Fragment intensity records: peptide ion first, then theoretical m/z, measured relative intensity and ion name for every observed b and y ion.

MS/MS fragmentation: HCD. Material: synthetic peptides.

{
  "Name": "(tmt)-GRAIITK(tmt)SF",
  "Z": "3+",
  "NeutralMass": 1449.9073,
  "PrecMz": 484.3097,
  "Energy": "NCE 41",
  "peak_list": [[1008.63,5,"y7"],[937.59,5,"y6"],[841.55,16,"b6"],[824.51,32,"y5"],[740.50,7,"b5"],[711.42,51,"y4"],[627.41,10,"b4"],[610.38,100,"y3"],[514.33,8,"b3"],[469.30,30,"y6++"],[443.29,6,"b2"],[421.28,6,"b6++"],[370.75,4,"b5++"],[314.21,6,"b4++"],[287.19,4,"b1"],[257.67,11,"b3++"],[253.12,8,"y2"],[222.15,27,"b2++"],[166.09,16,"y1"]]
}

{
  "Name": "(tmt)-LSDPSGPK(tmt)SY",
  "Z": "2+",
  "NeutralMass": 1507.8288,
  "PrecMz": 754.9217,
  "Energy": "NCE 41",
  "peak_list": [[1166.59,4,"y9"],[1079.56,3,"y8"],[964.53,56,"y7"],[867.48,10,"y6"],[786.42,7,"b6"],[780.45,21,"y5"],[729.40,6,"b5"],[723.42,20,"y4"],[664.38,1,"b9++"],[642.37,2,"b4"],[626.37,3,"y3"],[620.87,2,"b8++"],[545.31,100,"b3"],[430.29,15,"b2"],[343.25,21,"b1"]]
}

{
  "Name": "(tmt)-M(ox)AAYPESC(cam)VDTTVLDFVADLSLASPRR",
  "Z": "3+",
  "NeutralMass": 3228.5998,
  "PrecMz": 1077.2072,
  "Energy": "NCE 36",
  "peak_list": [[1559.85,5,"y14"],[1446.77,6,"y13"],[1427.21,10,"y26++"],[1391.69,6,"y25++"],[1369.60,5,"b10"],[1356.17,8,"y24++"],[1331.74,19,"y12"],[1274.64,29,"y23++"],[1184.67,7,"y11"],[1161.59,13,"y21++"],[1155.50,5,"b8"],[1118.08,4,"y20++"],[1085.61,9,"y10"],[1014.57,6,"y9"],[995.47,6,"b7"],[988.53,4,"y18++"],[931.01,41,"y17++"],[908.44,9,"b6"],[899.54,23,"y8"],[880.49,5,"y16++"],[829.96,3,"y15++"],[786.46,7,"y7"],[780.43,3,"y14++"],[723.89,4,"y13++"],[682.34,39,"b4"],[666.38,85,"y12++"],[592.84,5,"y11++"],[586.34,5,"y5"],[543.31,4,"y10++"],[519.28,13,"b3"],[515.30,4,"y4"],[507.79,4,"y9++"],[450.27,100,"y8++"],[448.24,5,"b2"],[428.27,7,"y3"],[393.73,4,"y7++"],[377.21,5,"b1"],[175.12,24,"y1"]]
}

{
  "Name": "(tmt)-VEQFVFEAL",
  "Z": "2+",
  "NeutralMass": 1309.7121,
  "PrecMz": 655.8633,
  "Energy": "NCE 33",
  "peak_list": [[1179.62,3,"b8"],[1108.59,17,"b7"],[979.55,23,"b6"],[832.48,100,"b5"],[733.41,83,"b4"],[586.34,29,"b3"],[479.25,2,"y4"],[458.28,4,"b2"],[332.18,2,"y3"],[329.24,3,"b1"],[203.14,19,"y2"],[132.10,14,"y1"]]
}

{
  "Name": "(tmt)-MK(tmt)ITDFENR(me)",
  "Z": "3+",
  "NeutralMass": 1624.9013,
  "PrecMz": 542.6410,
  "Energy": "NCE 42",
  "peak_list": [[908.45,9,"y7"],[795.36,16,"y6"],[719.39,8,"b8++"],[694.32,10,"y5"],[662.37,19,"b7++"],[633.36,12,"y8++"],[597.85,15,"b6++"],[579.29,65,"y4"],[524.32,100,"b5++"],[466.80,7,"b4++"],[432.22,5,"y3"],[416.28,9,"b3++"],[361.21,18,"b1"],[359.74,24,"b2++"],[303.18,60,"y2"],[189.13,91,"y1"]]
}

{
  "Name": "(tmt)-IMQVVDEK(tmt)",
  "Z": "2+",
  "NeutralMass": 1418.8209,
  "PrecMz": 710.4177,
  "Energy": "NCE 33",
  "peak_list": [[1077.58,40,"y7"],[1044.56,10,"b7"],[946.54,15,"y6"],[915.52,47,"b6"],[818.48,22,"y5"],[800.49,17,"b5"],[719.41,42,"y4"],[620.35,31,"y3"],[602.35,47,"b3"],[505.32,100,"y2"],[474.29,40,"b2"],[376.28,41,"y1"],[343.25,79,"b1"]]
}

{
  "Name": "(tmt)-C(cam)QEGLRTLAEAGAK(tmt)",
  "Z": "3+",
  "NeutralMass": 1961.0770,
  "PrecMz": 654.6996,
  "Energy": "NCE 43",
  "peak_list": [[1387.72,6,"b10"],[989.58,14,"y8"],[888.54,16,"y7"],[817.41,52,"b5"],[793.91,8,"b13++"],[786.95,6,"y13++"],[775.45,41,"y6"],[758.39,18,"b12++"],[729.88,7,"b11++"],[722.92,4,"y12++"],[704.32,65,"b4"],[694.36,30,"b10++"],[658.40,26,"y11++"],[647.30,46,"b3"],[629.84,7,"b9++"],[575.37,80,"y4"],[537.78,8,"b7++"],[518.26,32,"b2"],[504.33,80,"y3"],[487.26,24,"b6++"],[447.31,31,"y2"],[390.20,65,"b1"],[376.28,100,"y1"]]
}

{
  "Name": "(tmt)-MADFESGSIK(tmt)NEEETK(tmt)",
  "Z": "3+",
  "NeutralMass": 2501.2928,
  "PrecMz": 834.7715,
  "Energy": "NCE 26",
  "peak_list": [[1335.75,3,"y7"],[1167.56,3,"b9"],[1071.55,29,"y15++"],[1064.02,10,"b15++"],[1054.47,5,"b8"],[1036.03,13,"y14++"],[1013.50,24,"b14++"],[978.52,100,"y13++"],[948.97,15,"b13++"],[904.99,12,"y12++"],[884.45,19,"b12++"],[864.45,10,"y5"],[840.46,34,"y11++"],[823.39,20,"b5"],[819.93,12,"b11++"],[796.95,8,"y10++"],[768.44,6,"y9++"],[762.91,24,"b10++"],[735.41,15,"y4"],[724.92,4,"y8++"],[694.34,7,"b4"],[668.38,16,"y7++"],[606.37,13,"y3"],[547.27,58,"b3"],[477.32,15,"y2"],[432.25,8,"b2"],[376.28,19,"y1"],[361.21,17,"b1"]]
}

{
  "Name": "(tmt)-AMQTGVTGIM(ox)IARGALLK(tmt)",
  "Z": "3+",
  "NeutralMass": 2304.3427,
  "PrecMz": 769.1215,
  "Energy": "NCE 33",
  "peak_list": [[1088.60,8,"b9"],[1003.08,19,"y17++"],[975.51,14,"b8"],[965.54,11,"b17++"],[937.56,14,"y16++"],[918.49,8,"b7"],[909.00,6,"b16++"],[873.53,14,"y15++"],[823.01,19,"y14++"],[817.44,17,"b6"],[788.43,14,"b13++"],[744.96,11,"y12++"],[730.50,53,"y5"],[718.38,14,"b5"],[694.44,6,"y11++"],[673.48,28,"y4"],[661.35,17,"b4"],[602.44,17,"y3"],[560.31,22,"b3"],[489.36,58,"y2"],[479.32,6,"y7++"],[432.25,28,"b2"],[376.28,100,"y1"],[301.21,42,"b1"]]
}

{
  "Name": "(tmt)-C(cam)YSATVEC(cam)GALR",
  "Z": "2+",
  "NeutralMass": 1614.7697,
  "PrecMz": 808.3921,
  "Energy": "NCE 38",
  "peak_list": [[1328.58,9,"b10"],[1257.54,11,"b9"],[1226.58,25,"y11"],[1200.52,4,"b8"],[1063.52,39,"y10"],[1040.49,24,"b7"],[976.49,11,"y9"],[911.45,26,"b6"],[905.45,16,"y8"],[812.38,56,"b5"],[804.40,11,"y7"],[711.33,27,"b4"],[705.33,12,"y6"],[640.30,29,"b3"],[576.29,53,"y5"],[553.26,22,"b2"],[416.26,14,"y4"],[390.20,67,"b1"],[288.20,15,"y2"],[175.12,100,"y1"]]
}

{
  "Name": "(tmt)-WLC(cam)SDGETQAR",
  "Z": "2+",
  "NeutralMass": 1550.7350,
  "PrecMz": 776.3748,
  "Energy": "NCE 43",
  "peak_list": [[1136.50,10,"y10"],[1077.49,17,"b7"],[1023.42,14,"y9"],[948.44,15,"b6"],[891.42,28,"b5"],[863.39,10,"y8"],[689.36,18,"b3"],[661.33,100,"y6"],[529.33,37,"b2"],[475.26,39,"y4"],[416.25,81,"b1"],[374.21,12,"y3"],[246.16,15,"y2"],[175.12,84,"y1"]]
}

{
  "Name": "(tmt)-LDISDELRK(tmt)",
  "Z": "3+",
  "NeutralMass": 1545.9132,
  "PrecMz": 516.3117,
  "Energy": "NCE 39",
  "peak_list": [[1204.67,1,"y8"],[1015.55,2,"b7"],[976.56,2,"y6"],[902.47,21,"b6"],[773.42,48,"b5"],[658.40,10,"b4"],[602.84,14,"y8++"],[586.33,7,"b8++"],[571.37,16,"b3"],[545.33,51,"y7++"],[532.38,1,"y2"],[488.78,4,"y6++"],[458.28,57,"b2"],[445.27,3,"y5++"],[387.76,86,"y4++"],[376.28,39,"y1"],[343.25,11,"b1"],[323.23,100,"y3++"],[266.69,3,"y2++"]]
}